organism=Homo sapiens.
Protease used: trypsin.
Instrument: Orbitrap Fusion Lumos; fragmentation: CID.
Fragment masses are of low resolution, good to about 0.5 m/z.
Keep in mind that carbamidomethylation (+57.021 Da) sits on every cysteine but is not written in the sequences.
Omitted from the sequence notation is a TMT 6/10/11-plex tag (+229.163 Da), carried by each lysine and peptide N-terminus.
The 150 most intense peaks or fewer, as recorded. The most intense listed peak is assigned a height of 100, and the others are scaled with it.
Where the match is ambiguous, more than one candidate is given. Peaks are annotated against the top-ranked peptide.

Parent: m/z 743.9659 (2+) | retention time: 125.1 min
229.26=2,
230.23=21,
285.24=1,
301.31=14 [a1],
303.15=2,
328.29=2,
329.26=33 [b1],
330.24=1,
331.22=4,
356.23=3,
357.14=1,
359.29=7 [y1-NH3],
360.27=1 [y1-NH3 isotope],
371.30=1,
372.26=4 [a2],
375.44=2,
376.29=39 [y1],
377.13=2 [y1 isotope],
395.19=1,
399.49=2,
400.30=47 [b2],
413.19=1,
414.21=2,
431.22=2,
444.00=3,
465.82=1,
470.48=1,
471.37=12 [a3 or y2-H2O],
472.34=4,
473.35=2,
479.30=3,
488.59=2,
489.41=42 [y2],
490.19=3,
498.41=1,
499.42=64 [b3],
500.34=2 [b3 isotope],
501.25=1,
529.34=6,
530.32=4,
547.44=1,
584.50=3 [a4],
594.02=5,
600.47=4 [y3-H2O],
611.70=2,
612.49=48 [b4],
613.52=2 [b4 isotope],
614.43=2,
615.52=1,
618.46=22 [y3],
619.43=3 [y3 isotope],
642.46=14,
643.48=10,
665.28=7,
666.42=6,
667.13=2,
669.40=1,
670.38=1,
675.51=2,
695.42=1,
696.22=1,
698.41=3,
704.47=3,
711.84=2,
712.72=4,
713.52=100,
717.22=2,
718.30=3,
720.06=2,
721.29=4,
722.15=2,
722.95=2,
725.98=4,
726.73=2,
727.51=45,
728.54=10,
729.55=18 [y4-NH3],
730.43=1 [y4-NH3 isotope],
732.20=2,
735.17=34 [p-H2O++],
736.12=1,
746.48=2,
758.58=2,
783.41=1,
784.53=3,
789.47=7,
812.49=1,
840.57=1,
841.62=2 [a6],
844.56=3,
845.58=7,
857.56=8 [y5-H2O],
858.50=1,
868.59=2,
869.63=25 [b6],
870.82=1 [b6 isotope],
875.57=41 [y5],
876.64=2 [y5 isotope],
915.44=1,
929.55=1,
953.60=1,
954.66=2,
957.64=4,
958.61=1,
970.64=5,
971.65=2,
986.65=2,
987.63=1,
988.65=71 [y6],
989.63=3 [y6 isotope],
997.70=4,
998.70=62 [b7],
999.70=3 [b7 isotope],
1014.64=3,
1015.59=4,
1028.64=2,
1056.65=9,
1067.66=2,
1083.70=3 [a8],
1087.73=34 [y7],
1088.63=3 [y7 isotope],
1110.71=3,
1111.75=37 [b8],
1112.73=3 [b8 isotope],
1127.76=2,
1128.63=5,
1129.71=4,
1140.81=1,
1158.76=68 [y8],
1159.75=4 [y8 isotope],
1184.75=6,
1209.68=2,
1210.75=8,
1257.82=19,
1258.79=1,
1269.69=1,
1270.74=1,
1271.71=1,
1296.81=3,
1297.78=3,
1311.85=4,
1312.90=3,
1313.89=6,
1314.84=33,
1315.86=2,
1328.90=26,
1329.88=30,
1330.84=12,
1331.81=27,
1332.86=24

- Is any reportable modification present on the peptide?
  The answer is no.

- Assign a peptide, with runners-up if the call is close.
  {"VAVLEQEIK": "high, 99%"}

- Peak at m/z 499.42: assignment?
  The peak at m/z 499.42 belongs to b3, i.e. the first 3 residues (VAV), charge 1+.

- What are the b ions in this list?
  b1, b2, b3, b4, b6, b7 and b8.

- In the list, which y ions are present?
  y1, y2, y3, y5, y6, y7 and y8.

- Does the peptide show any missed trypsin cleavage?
  Count: 0.